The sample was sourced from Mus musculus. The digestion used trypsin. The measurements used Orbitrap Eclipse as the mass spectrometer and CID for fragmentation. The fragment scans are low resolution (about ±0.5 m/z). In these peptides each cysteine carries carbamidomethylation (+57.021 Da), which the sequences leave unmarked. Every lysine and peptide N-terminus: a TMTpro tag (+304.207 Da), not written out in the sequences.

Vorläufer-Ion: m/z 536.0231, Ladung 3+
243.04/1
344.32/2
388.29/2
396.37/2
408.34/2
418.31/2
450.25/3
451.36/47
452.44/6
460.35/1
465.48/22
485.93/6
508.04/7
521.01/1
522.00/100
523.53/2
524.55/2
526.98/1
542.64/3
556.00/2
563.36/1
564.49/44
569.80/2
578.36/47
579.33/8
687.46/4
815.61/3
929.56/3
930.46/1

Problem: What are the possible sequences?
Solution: LIGVQNLLK
Confidence: 99%

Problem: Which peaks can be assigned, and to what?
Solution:
b7++ 522.00
b8++ 578.36
y1 451.36
y2 564.49
b6++ 465.48
y1 13C 452.44
b4 687.46
b5 815.61
b6 929.56
b1 418.31
b6 13C 930.46

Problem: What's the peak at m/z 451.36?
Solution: m/z 451.36 is identified as y1, representing the last residue (K), charge 1+.

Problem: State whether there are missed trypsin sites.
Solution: Missed cleavages: none.

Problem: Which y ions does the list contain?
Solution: y1 and y2.

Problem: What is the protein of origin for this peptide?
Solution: Spectrin alpha chain, non-erythrocytic 1 (Sptan1, P16546), residues 816 to 824.